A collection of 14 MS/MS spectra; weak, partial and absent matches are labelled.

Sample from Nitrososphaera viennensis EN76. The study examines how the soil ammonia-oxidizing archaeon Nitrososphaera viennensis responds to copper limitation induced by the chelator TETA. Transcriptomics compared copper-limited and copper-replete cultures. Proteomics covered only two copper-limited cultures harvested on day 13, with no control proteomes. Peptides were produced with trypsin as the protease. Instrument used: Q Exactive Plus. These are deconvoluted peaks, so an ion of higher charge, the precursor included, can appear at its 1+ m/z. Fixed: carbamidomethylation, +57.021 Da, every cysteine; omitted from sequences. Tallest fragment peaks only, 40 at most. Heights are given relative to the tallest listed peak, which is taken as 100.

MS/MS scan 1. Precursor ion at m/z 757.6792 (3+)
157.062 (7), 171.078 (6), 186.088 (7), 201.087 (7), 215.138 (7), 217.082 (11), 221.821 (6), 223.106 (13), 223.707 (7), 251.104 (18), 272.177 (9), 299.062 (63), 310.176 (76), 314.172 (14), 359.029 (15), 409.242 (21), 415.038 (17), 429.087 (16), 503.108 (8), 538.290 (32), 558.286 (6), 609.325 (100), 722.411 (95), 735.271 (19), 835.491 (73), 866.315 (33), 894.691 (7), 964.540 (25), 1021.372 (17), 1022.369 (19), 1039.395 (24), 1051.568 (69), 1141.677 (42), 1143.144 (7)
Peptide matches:
1. QQQHDDMSSYSELLAEVYK - fairly confident, 90%
Precursor mass error: -0.2 ppm
Cleavages seen: 8 of 18
Ion assignments: 310.18 is y2, 409.24 is y3, 538.29 is y4, 609.33 is y5, 722.41 is y6, 835.49 is y7, 964.54 is y8, 1051.57 is y9, 735.27 is b6-NH3, 866.32 is b7-NH3, 1039.40 is b9-H2O, 201.09 is internal-AE, 217.08 is internal-SE, 223.11 is internal-SY-CO, 251.10 is internal-SY, 314.17 is internal-LAE

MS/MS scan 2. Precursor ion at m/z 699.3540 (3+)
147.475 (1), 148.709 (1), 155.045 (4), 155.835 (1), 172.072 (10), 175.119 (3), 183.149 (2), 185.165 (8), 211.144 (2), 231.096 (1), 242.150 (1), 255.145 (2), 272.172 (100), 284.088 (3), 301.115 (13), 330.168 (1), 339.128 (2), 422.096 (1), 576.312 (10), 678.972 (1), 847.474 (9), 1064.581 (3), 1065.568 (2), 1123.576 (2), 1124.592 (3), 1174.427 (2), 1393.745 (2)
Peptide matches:
1. GNEMTEVLVEFPHLIDPR - fairly confident, 90%
Precursor mass error: -0.3 ppm
Cleavages seen: 5 of 17
Ion assignments: 175.12 is y1, 272.17 is y2, 847.47 is y7, 172.07 is b2, 301.12 is b3, 255.15 is y2-NH3, 155.05 is b2-NH3, 284.09 is b3-NH3, 231.10 is internal-TE, 330.17 is internal-TEV, 576.31 is internal-PHLID

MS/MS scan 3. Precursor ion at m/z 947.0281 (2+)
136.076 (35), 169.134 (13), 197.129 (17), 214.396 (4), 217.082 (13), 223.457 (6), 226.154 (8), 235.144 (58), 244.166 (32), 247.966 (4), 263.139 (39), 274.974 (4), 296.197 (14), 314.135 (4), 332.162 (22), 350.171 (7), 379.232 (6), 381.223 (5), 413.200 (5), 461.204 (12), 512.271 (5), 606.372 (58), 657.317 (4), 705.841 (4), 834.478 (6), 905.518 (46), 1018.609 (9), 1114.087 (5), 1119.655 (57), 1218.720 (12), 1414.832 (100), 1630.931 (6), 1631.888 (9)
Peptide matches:
1. YVSEPVVTIAVEPKHPK - confident, 99%
Precursor mass error: +0.5 ppm
Cleavages seen: 11 of 16
Ion assignments: 244.17 is y2, 381.22 is y3, 606.37 is y5, 834.48 is y7, 905.52 is y8, 1018.61 is y9, 1119.66 is y10, 1218.72 is y11, 1414.83 is y13, 1630.93 is y15, 263.14 is b2, 350.17 is b3, 226.15 is y2-H2O, 332.16 is b3-H2O, 461.20 is b4-H2O, 657.32 is b6-H2O, 1631.89 is b15-H2O, 235.14 is a2, 169.13 is internal-PV-CO, 197.13 is internal-PV, 217.08 is internal-SE, 296.20 is internal-PVV, 314.14 is internal-SEP, 413.20 is internal-VSEP, 136.08 is Imm-Y

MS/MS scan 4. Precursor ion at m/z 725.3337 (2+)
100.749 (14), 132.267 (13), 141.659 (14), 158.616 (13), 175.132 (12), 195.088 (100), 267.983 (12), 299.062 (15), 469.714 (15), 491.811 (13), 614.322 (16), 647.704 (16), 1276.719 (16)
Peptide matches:
1. GHVM[Oxidation]MAEAQQFGK - doubtful, 35%
2. GHVMM[Oxidation]AEAQQFGK - doubtful, 25%
These differ only in where the modification sits.
Ion assignments (first sequence): 195.09 is b2

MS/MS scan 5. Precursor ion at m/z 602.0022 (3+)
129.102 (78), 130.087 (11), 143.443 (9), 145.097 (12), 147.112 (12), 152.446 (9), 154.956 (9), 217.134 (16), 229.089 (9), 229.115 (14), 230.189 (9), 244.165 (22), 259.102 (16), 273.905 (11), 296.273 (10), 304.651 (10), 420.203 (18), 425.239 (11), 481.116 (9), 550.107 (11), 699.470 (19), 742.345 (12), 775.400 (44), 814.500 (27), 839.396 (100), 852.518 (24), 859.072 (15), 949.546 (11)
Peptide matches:
1. IKPVIDSVLPFSDM[Oxidation]VK - fairly confident, 90%
Precursor mass error: -0.2 ppm
Cleavages seen: 4 of 15
Ion assignments: 147.11 is y1, 742.35 is y6, 839.40 is y7, 420.20 is y7++, 852.52 is b8, 129.10 is y1-H2O, 130.09 is y1-NH3, 775.40 is y7-CH4SO, 425.24 is internal-PVID

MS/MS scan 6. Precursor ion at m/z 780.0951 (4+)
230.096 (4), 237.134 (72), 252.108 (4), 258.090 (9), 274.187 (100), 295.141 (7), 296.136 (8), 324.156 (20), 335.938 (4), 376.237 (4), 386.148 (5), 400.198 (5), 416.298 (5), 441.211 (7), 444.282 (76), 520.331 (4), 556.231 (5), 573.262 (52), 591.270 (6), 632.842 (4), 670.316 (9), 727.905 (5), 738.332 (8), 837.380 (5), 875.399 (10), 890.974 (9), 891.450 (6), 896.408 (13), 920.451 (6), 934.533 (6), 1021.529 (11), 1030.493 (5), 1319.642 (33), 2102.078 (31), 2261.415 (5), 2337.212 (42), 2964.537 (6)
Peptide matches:
1. [Acetyl]-SSKNNPPEPCQYCGHPFSLHFSDDVR - fairly confident, 90%
Precursor mass error: +0.3 ppm
Cleavages seen: 9 of 25
Ion assignments: 274.19 is y2, 591.27 is y5, 296.14 is y5++, 738.33 is y6, 875.40 is y7, 1319.64 is y11, 837.38 is y14++, 573.26 is b5, 670.32 is b6, 896.41 is b8, 441.21 is b4-H2O, 556.23 is b5-NH3, 230.10 is internal-PC-CO, 258.09 is internal-PC, 324.16 is internal-PPE, 386.15 is internal-PCQ

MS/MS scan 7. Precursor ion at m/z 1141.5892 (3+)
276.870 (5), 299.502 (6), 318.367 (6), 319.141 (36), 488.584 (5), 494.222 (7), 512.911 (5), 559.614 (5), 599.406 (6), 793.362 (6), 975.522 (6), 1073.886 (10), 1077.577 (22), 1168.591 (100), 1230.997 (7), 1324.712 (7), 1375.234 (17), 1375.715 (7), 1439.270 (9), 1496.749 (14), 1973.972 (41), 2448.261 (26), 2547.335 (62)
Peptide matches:
1. GFNLNETVVLPHKPSRQPTICVIAAGEMGMR - tentative, 60%
Ion assignments: 494.22 is y4, 1973.97 is y18, 1168.59 is y21++, 319.14 is b3

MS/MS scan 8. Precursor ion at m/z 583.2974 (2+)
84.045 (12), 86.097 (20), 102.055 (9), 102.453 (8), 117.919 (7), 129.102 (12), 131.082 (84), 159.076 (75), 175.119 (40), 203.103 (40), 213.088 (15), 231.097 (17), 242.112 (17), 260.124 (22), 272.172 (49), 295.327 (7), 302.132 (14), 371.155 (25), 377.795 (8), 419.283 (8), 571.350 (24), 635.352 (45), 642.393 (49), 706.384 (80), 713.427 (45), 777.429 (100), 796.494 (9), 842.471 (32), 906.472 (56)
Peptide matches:
1. SATEAASM[Oxidation]ILR - confident, 99%
Precursor mass error: -0.5 ppm
Cleavages seen: 6 of 10
Ion assignments: 175.12 is y1, 635.35 is y5, 706.38 is y6, 777.43 is y7, 906.47 is y8, 159.08 is b2, 260.12 is b3, 642.39 is y6-CH4SO, 713.43 is y7-CH4SO, 842.47 is y8-CH4SO, 242.11 is b3-H2O, 371.16 is b4-H2O, 131.08 is a2, 203.10 is internal-TE-CO, 213.09 is internal-TE-H2O, 231.10 is internal-TE, 302.13 is internal-ATE, 84.05 is Imm-E-H2O, 86.10 is Imm-L/I, 102.06 is Imm-E

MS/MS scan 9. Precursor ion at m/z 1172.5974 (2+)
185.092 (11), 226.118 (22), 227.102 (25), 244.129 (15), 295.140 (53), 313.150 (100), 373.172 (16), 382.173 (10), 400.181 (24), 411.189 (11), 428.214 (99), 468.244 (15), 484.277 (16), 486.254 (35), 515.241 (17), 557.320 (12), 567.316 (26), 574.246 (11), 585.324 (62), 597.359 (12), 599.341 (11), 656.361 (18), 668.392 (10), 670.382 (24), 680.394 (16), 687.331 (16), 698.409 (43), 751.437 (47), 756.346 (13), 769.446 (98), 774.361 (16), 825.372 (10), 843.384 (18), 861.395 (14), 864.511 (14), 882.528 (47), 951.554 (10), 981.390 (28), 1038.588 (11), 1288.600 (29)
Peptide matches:
1. TAAELVLALSSPTTASAASSSPSQP - fairly confident, 90%
Precursor mass error: -0.1 ppm
Cleavages seen: 10 of 24
Ion assignments: 428.21 is y4, 515.24 is y5, 1288.60 is y14, 244.13 is b3, 373.17 is b4, 486.25 is b5, 585.32 is b6, 698.41 is b7, 769.45 is b8, 882.53 is b9, 227.10 is y2-NH3, 313.15 is y3-H2O, 411.19 is y4-NH3, 226.12 is b3-H2O, 468.24 is b5-H2O, 567.32 is b6-H2O, 680.39 is b7-H2O, 751.44 is b8-H2O, 864.51 is b9-H2O, 951.55 is b10-H2O, 1038.59 is b11-H2O, 185.09 is internal-SP, 400.18 is internal-SPSQ

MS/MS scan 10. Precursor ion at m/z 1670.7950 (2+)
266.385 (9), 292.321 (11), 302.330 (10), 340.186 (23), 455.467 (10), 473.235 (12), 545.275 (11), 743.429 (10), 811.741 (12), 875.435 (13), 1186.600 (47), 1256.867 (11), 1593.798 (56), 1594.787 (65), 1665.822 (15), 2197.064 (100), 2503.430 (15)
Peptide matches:
1. EMPLEPVFNSPGQYSAPFYPTIATTYTYR - tentative, 60%
Ion assignments: 875.44 is y7, 1186.60 is y10, 1593.80 is y13, 2197.06 is y19, 340.19 is internal-PLE, 545.28 is internal-PVFNS, 1594.79 is y13 isotope

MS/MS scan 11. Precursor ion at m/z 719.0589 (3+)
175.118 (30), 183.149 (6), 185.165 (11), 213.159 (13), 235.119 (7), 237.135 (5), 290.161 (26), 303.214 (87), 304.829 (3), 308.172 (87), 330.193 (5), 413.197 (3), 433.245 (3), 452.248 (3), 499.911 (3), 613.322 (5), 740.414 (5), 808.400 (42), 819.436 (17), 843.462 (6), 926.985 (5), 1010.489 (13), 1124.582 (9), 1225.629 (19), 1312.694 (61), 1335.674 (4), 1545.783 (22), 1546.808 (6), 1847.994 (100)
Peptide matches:
1. AVHPLPIDPTGRVESAPDKR - fairly confident, 90%
Precursor mass error: +0.1 ppm
Cleavages seen: 5 of 19
Ion assignments: 175.12 is y1, 303.21 is y2, 1312.69 is y12, 819.44 is y15++, 1847.99 is y17, 308.17 is b3, 843.46 is b8, 926.99 is b18++, 290.16 is b3-H2O, 235.12 is internal-HP, 237.14 is internal-VH

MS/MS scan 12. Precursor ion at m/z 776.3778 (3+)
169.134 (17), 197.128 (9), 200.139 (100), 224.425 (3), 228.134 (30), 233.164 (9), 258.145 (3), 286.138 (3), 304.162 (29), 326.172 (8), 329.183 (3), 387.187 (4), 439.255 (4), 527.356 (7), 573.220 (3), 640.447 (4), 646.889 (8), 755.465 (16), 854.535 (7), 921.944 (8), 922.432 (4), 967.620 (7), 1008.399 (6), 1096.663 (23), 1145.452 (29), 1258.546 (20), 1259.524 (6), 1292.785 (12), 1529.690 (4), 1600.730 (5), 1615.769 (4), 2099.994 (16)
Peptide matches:
1. NITGVEIASAILHDVMEDDER - fairly confident, 90%
Precursor mass error: +0.2 ppm
Cleavages seen: 8 of 20
Ion assignments: 304.16 is y2, 1008.40 is y8, 1145.45 is y9, 1258.55 is y10, 1529.69 is y13, 1600.73 is y14, 2099.99 is y19, 228.13 is b2, 329.18 is b3, 200.14 is a2, 258.15 is internal-TGV, 286.14 is internal-GVE, 387.19 is internal-TGVE

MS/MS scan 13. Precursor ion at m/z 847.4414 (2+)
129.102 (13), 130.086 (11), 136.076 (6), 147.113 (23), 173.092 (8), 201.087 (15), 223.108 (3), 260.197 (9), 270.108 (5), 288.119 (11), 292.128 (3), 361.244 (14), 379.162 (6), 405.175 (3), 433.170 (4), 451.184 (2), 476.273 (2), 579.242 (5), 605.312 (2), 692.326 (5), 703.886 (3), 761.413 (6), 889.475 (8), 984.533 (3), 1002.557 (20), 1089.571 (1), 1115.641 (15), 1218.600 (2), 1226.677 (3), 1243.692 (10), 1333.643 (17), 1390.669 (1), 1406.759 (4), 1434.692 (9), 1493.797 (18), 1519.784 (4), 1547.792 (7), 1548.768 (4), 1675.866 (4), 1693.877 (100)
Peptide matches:
1. AESYQILQREDTLK - confident, 99%
Precursor mass error: -0.0 ppm
Cleavages seen: 12 of 13
Ion assignments: 147.11 is y1, 260.20 is y2, 361.24 is y3, 476.27 is y4, 605.31 is y5, 761.41 is y6, 889.48 is y7, 1002.56 is y8, 1115.64 is y9, 1243.69 is y10, 1406.76 is y11, 703.89 is y11++, 1493.80 is y12, 201.09 is b2, 288.12 is b3, 451.18 is b4, 579.24 is b5, 692.33 is b6, 1089.57 is b9, 1218.60 is b10, 1333.64 is b11, 1434.69 is b12, 129.10 is y1-H2O, 130.09 is y1-NH3, 1226.68 is y10-NH3, 270.11 is b3-H2O, 433.17 is b4-H2O, 173.09 is a2, 1693.88 is precursor, 292.13 is internal-YQ, 379.16 is internal-SYQ, 136.08 is Imm-Y

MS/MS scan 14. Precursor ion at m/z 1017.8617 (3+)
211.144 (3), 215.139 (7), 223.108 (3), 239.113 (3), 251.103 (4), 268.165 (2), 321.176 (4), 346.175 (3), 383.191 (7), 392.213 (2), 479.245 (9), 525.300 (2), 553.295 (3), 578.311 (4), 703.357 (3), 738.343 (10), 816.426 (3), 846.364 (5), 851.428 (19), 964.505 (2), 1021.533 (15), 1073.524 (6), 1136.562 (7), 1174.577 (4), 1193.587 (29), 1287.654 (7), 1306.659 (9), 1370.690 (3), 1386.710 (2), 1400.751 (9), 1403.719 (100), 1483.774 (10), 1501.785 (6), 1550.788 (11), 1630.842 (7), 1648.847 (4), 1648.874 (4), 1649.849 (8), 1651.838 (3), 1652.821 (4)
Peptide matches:
1. YSITEHDKVTLLTFPLGDGILCVSASSK - confident, 99%
Precursor mass error: -0.1 ppm
Cleavages seen: 19 of 27
Ion assignments: 321.18 is y3, 392.21 is y4, 479.25 is y5, 578.31 is y6, 738.34 is y7, 851.43 is y8, 964.51 is y9, 1021.53 is y10, 1136.56 is y11, 1193.59 is y12, 1306.66 is y13, 1403.72 is y14, 1550.79 is y15, 1651.84 is y16, 251.10 is b2, 846.36 is b7, 1073.52 is b9, 1174.58 is b10, 1287.65 is b11, 1400.75 is b12, 1501.79 is b13, 1648.85 is b14, 346.18 is b3-H2O, 1483.77 is b13-H2O, 1630.84 is b14-H2O, 816.43 is b14-NH3++, 223.11 is a2, 211.14 is internal-PL, 215.14 is internal-IT, 268.17 is internal-PLG, 383.19 is internal-PLGD, 553.30 is internal-PLGDGI, 1649.85 is b14 isotope